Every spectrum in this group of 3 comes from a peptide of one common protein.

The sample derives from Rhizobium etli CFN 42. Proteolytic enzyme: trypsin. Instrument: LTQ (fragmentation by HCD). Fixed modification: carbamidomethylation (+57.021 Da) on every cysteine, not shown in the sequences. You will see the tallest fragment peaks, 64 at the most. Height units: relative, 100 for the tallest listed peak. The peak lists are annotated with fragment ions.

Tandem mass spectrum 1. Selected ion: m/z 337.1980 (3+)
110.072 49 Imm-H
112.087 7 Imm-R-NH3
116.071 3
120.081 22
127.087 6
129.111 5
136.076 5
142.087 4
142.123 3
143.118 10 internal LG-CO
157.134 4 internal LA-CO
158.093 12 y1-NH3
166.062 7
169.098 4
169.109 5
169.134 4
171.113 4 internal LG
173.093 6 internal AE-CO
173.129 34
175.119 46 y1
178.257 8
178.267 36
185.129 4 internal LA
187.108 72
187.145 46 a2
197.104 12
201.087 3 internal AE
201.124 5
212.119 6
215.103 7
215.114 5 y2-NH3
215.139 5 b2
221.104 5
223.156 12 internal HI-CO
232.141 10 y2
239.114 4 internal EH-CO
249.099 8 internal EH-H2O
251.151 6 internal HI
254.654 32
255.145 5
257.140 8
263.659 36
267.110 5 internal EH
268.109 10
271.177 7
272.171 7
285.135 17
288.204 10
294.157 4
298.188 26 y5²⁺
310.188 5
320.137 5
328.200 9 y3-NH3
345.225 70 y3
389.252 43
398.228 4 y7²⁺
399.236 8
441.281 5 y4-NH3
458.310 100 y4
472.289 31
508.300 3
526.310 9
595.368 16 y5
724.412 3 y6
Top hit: TLAEHILGR - very strong, 99%

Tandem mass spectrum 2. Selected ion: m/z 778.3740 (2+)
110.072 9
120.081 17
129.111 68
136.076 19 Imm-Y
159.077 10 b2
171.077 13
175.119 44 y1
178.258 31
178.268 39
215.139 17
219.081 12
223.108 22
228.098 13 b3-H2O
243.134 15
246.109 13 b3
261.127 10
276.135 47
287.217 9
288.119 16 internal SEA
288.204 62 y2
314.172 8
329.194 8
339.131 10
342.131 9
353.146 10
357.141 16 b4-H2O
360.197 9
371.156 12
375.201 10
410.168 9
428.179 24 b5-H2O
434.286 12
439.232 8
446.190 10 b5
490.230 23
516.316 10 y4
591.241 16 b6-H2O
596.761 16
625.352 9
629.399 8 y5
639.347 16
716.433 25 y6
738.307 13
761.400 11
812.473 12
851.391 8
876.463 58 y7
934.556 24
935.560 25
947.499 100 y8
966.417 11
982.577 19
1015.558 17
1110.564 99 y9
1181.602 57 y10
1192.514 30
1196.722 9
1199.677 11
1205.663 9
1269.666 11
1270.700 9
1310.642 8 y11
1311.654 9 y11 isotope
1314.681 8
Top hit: TGSEAYACSLLDLR - very strong, 99%

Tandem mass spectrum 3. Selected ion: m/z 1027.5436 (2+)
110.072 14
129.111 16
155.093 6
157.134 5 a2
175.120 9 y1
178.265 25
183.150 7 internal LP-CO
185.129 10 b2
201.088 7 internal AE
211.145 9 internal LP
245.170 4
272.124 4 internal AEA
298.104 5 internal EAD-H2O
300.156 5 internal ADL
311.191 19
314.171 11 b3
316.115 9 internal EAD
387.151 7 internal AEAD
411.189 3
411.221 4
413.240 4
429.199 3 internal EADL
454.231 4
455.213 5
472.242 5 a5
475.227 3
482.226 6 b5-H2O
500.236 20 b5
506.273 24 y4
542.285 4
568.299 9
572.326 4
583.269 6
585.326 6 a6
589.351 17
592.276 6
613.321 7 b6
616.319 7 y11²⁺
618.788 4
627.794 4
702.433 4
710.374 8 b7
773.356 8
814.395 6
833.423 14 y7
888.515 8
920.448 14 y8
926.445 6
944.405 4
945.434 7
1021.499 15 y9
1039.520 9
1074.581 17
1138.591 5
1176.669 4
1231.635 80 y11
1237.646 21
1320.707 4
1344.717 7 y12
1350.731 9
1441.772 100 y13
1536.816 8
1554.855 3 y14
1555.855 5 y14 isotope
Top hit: LAEADLPLPLTSPTEPSFR - strong, 95%

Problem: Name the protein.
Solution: Probable oxidoreductase protein (RHE_CH04054, Q2K2Y8).

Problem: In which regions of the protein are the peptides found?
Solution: TGSEAYACSLLDLR (166-179), TLAEHILGR (379-387), LAEADLPLPLTSPTEPSFR (388-406).

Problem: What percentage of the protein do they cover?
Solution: 10% of the protein: 42 of 427 residues.